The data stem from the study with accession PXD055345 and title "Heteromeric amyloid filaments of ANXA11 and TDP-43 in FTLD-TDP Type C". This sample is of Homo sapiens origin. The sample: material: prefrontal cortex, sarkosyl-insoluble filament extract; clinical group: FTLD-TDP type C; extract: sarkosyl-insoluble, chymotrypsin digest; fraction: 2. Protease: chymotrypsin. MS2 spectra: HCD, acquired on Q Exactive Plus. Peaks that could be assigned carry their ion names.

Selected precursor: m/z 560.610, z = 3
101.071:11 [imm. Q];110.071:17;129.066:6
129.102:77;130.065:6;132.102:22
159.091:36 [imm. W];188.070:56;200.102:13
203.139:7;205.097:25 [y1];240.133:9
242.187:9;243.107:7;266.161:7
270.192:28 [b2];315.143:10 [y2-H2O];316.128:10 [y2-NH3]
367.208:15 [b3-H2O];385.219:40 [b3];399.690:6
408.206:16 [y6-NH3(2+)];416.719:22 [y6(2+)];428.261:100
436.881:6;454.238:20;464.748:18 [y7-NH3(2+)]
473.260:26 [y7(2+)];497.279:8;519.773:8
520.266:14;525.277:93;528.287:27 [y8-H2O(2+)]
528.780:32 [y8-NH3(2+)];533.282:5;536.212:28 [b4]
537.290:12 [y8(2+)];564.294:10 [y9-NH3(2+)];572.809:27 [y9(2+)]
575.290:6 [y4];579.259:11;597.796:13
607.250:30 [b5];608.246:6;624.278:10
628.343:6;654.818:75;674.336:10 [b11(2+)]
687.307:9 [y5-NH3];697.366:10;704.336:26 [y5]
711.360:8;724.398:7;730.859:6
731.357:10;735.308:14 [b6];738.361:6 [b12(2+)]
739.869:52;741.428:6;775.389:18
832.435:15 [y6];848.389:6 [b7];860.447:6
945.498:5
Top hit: RLDC[Trioxidation]AQLKEKNQW
Confidence: 0.90
Chemical formula: C70H114N22O24S | Calculated mass: 1678.8097 Da | Backbone bonds with an ion: 10 of 12 | Protein's organism: Homo sapiens | Observed mass: 1678.808 Da | Residues the ladder does not order: R1-L2, K10-N11